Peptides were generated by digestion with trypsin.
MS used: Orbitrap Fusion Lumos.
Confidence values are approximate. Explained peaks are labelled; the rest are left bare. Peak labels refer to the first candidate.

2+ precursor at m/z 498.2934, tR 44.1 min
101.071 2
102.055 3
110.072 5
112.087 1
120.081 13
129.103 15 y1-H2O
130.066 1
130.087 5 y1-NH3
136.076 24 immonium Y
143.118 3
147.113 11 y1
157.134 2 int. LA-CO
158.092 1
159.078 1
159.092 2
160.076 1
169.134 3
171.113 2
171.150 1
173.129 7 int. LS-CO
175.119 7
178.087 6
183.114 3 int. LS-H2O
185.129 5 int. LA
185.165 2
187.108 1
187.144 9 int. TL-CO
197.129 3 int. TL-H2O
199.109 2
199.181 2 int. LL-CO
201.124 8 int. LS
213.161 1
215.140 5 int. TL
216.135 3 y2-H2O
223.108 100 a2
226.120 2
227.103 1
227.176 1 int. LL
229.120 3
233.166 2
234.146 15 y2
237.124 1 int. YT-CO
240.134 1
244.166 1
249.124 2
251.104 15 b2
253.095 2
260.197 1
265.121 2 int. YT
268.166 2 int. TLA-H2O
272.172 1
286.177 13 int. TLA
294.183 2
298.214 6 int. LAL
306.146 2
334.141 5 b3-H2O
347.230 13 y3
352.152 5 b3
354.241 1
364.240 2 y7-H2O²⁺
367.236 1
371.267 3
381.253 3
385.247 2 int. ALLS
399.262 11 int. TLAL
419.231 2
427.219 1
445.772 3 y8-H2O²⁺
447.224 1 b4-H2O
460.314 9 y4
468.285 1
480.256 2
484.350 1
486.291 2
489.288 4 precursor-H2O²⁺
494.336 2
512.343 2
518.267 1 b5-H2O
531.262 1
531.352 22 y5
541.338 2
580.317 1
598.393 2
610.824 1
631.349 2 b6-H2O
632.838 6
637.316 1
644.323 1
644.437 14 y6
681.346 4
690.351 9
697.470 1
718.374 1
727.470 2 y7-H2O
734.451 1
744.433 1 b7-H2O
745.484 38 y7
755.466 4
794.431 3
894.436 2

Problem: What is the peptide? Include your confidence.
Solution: SYTLALLSK - near certain

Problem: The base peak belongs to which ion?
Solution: Peak m/z 223.108 -> a2: the first 2 residues (SY), charge 1+, minus CO.

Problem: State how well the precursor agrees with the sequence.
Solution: Error in ppm: +2.4 (calculated m/z 498.2922).

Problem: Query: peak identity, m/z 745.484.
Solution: The ion observed at m/z 745.484 is y7. It represents the last 7 residues (TLALLSK), charge 1+.